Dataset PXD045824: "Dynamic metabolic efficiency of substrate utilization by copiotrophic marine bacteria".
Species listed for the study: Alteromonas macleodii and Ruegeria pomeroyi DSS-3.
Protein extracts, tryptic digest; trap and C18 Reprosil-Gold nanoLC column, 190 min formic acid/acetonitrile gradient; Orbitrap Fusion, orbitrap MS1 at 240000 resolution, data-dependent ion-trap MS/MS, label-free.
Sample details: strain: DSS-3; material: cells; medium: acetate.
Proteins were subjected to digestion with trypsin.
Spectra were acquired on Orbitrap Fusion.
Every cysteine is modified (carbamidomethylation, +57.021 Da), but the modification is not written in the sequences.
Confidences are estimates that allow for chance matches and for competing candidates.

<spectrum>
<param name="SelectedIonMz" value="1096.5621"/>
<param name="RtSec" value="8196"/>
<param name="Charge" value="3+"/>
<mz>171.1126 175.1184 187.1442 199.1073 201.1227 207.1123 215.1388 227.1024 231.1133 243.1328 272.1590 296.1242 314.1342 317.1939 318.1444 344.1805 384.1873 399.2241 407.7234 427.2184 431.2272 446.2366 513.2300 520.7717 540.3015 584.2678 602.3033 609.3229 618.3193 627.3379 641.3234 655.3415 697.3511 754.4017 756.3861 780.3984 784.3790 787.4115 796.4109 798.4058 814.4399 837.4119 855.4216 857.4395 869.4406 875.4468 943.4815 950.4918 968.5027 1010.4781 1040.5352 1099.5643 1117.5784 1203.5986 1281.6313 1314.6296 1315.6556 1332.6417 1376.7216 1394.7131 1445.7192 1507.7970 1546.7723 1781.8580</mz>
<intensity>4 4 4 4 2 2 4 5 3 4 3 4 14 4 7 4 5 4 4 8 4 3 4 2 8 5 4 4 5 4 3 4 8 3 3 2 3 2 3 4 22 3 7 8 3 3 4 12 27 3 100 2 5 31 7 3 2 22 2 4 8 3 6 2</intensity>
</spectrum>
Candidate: VATPTGQEALPTDILSFTLEYPEPVTAEAAR (99%)
PTMs: none | Formula: C147H231N35O50 | Mass error: +1.1 ppm | Matched intensity: 83% | Cleavages seen: 20 of 30 | Source protein: Serine protease, subtilase family (SPOA0205, Q5LL24) | Residues: 11-41 | Neutral mass: 3286.664 Da
Fragment matches: 1040.5352 is y10 | 1203.5986 is y11 | 968.5027 is b10 | 1332.6417 is y12 | 814.4399 is y8 | 314.1342 is internal-PTD | 950.4918 is b10-18 | 1445.7192 is y13 | 540.3015 is internal-PTDIL | 427.2184 is internal-LPTD | 1281.6313 is b13 | 855.4216 is b9 | 1546.7723 is y14 | 584.2678 is internal-PTGQEA | 227.1024 is internal-PE | 618.3193 is y6 | 384.1873 is internal-PTGQ | 296.1242 is internal-PTD-18 | 407.7234 is y8^2+ | 1394.7131 is b14 | 602.3033 is y11^2+ | 215.1388 is internal-TL | 655.3415 is b7 | 187.1442 is internal-TL-28 | 171.1126 is b2 | 344.1805 is internal-TLE | 513.2300 is internal-PTGQE | 199.1073 is internal-TP | 943.4815 is y9 | 175.1184 is y1 | 243.1328 is internal-LE | 317.1939 is y3 | 627.3379 is internal-PTDILS | 837.4119 is b9-18 | 272.1590 is b3 | 1507.7970 is b15 | 446.2366 is y4 | 784.3790 is b8 | 1314.6296 is y12-18 | 756.3861 is a8 | 520.7717 is y10^2+ | 201.1227 is internal-LS